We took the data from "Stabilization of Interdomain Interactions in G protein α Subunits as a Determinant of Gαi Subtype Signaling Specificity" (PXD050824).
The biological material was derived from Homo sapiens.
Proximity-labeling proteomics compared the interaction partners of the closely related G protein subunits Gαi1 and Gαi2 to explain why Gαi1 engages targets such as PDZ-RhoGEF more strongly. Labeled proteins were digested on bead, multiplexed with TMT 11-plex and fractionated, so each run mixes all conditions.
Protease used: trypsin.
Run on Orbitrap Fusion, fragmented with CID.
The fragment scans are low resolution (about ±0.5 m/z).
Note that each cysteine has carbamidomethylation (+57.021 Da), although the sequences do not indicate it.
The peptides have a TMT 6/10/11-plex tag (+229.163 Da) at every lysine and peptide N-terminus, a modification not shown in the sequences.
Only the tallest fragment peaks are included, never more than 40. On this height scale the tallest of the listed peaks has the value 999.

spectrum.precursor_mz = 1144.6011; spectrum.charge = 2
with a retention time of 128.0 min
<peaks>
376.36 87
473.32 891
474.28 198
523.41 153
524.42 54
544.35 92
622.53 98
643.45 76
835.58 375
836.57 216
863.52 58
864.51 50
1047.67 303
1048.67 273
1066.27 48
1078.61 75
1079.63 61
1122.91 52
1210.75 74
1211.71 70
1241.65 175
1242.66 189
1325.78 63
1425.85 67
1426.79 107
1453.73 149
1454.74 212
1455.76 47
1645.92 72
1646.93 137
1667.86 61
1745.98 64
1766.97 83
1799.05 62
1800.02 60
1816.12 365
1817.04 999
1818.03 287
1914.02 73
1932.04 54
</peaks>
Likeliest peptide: GAN(deam)AVGYTNYPDNVVFK, fairly high
Mods: deamidation on N3; Calculated mass: 2287.1890 Da; Error: -0.6 ppm; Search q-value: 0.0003; Protein: Pyruvate carboxylase, mitochondrial (PC, P11498); Residues: 645-661; Stretches of unproven order: G1-N3, G6-Y7, T8-N9, P11-D12, N13-V14
Fragment assignments: b3 473.32, y5 835.58, y14 1816.12, y7 1047.67, y5 isotope 836.57, b3 isotope 474.28, b10 1241.65, y2 523.41, b12 1453.73, y3 622.53, b4 544.35, y1 376.36, b5 643.45, b9 1078.61, y8 1210.75, y15-NH3 1914.02, y12 1645.92, y8 isotope 1211.71, y10 1425.85, y14-NH3 1799.05, b9 isotope 1079.63, y14-NH3 isotope 1800.02, b7 863.52, y2 isotope 524.42